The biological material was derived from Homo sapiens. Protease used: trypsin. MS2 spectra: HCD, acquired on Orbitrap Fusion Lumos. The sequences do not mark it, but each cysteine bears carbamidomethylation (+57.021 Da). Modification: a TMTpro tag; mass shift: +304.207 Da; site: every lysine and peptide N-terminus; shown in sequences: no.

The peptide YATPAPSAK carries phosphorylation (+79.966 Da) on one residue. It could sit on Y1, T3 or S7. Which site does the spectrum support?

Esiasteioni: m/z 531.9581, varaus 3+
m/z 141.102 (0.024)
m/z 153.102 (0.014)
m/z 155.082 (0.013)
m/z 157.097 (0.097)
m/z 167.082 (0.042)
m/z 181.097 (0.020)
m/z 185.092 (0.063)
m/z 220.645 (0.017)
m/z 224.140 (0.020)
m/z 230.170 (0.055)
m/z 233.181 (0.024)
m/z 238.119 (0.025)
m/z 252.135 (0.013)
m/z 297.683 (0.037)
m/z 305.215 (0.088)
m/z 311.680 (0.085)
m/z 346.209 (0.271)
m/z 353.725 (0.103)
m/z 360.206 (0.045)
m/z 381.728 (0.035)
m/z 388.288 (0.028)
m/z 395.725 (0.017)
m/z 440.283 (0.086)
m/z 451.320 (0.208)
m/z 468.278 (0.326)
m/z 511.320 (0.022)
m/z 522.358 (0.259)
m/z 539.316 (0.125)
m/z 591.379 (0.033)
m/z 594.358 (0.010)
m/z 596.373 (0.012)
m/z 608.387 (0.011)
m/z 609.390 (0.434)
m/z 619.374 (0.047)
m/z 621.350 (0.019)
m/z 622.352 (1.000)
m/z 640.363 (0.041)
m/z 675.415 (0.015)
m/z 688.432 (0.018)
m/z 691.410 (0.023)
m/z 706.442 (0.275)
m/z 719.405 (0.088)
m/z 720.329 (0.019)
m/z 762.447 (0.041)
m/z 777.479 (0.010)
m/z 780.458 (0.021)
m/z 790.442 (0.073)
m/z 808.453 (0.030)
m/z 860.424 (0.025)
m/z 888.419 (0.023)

The modification lies on T3, hence YAT[Phospho]PAPSAK. T3 accounts for b1 at 468.278 and b2 at 539.316, which Y1 cannot do. When tested against y4^2 at 353.725, y3 at 609.390 and y4 at 706.442, the placement at T3 holds and the placement at S7 does not.

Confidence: very high
Peak identities: 157.097 int PS-CO; 167.082 int PS-H2O; 185.092 int PS; 305.215 intact tag; 353.725 y4^2; 440.283 a1; 451.320 y1; 468.278 b1; 511.320 a2; 522.358 y2; 539.316 b2; 591.379 y3-H2O; 609.390 y3; 622.352 b3-H3PO4; 688.432 y4-H2O; 706.442 y4; 719.405 b4-H3PO4; 720.329 b3; 777.479 y5; 790.442 b5-H3PO4; 860.424 a5; 888.419 b5